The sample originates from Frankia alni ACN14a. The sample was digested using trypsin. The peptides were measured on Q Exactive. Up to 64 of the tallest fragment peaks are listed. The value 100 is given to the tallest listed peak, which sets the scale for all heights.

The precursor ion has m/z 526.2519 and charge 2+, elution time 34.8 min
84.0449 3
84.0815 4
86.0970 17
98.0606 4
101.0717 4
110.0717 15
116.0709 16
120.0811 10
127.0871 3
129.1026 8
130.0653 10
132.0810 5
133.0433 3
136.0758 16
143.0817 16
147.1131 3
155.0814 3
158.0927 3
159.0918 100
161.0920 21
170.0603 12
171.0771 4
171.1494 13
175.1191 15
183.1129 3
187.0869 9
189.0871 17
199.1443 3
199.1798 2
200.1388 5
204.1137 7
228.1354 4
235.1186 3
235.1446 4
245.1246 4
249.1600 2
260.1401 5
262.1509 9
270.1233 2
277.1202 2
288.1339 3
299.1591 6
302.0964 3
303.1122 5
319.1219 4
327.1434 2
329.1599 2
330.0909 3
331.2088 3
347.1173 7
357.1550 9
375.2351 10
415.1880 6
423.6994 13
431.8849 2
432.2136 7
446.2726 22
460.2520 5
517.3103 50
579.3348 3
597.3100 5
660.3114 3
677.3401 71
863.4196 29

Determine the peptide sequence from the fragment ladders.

The precursor has m/z 526.2519 and charge 2+, which gives a neutral mass of 1050.489 Da.

For the y series, read from the C-terminus and start from water plus a proton (19.018):
y1 175.1191: +156.1013 = R
y2 262.1509: +87.0318 = S
y3 375.2351: +113.0842 = L/I
y4 446.2726: +71.0375 = A
y5 517.3103: +71.0377 = A
y6 677.3401: +160.0298 = C(+57.02)
y7 863.4196: +186.0795 = W
Difference between MH+ and the last y ion: 188.08 = a gap that fits G + M, or S + T (order open)

These steps get as far as [gap 188.08]WC[+57.0215]AALSR, leaving the gaps open. L is written for L/I.

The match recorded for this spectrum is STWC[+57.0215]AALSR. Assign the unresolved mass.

188.08 = ST (calculated 188.080)
Peptide mass: 1050.492 Da (calculated).

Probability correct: 99%
Annotated peaks: 175.1191: y_1 +R, 262.1509: y_2 +S, 375.2351: y_3 +L, 446.2726: y_4 +A, 517.3103: y_5 +A, 677.3401: y_6 +C[+57.0215], 863.4196: y_7 +W, 432.2136: y_7²⁺, 189.0871: b_2 +ST, 158.0927: y_1-NH3, 245.1246: y_2-NH3, 660.3114: y_6-NH3, 423.6994: y_7-NH3²⁺, 171.0771: b_2-H2O, 357.1550: b_3-H2O, 161.0920: a_2, 143.0817: AA internal, 260.1401: TW-CO internal, 270.1233: TW-H2O internal, 288.1339: TW internal, 303.1122: C[+57.0215]AA internal, 319.1219: WC[+57.0215]-CO internal, 347.1173: WC[+57.0215] internal, 86.0970: immonium L/I, 133.0433: immonium C(cam), 159.0918: immonium W